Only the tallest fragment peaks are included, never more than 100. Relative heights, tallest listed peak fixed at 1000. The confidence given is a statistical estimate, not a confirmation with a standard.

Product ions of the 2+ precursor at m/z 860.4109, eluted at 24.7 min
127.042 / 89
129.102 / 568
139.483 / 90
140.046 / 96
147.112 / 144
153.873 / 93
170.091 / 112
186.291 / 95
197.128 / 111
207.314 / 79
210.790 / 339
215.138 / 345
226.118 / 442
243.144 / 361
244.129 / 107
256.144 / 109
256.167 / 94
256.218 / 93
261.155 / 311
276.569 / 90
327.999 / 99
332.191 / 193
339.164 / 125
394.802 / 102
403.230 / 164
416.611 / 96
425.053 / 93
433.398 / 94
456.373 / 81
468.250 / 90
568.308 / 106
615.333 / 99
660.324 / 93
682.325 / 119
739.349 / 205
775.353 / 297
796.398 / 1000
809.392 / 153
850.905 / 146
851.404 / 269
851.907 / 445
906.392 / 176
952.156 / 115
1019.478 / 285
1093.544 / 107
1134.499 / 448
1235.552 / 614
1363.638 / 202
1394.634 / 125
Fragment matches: [(1235.552, "y11+"), (129.102, "y1-H2O+"), (1134.499, "y10+"), (851.907, "p-H2O++ 13C"), (243.144, "y2-H2O+"), (215.138, "a2+"), (261.155, "y2+"), (775.353, "y7+"), (1019.478, "y9+"), (851.404, "p-H2O++"), (739.349, "y13++"), (1363.638, "y12+"), (332.191, "y3+"), (906.392, "y8+"), (403.230, "y4+"), (147.112, "y1+"), (339.164, "b3-H2O+"), (682.325, "y12++"), (244.129, "y2-NH3+"), (568.308, "b5-H2O+"), (660.324, "y6+")]
Possible sequences:
1. EINKTDLMDEQAANK, 99%
Elemental formula: C70H118N20O28S | Precursor mass error: -4.2 ppm | Matched intensity: 56% | Backbone bonds with an ion: 12 of 14 | Source protein: Utrophin-like isoform X1 (LOC116303924, A0A6P8IRC9) | Order not shown by the fragments: E1-I2, E10-Q11

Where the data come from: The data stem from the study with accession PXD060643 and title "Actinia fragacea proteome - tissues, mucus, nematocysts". Material from Actinia fragacea was analysed. Sample conditions: extract: SDT buffer protein extract, trypsin digest. Digested with trypsin. The instrument was Q Exactive HF.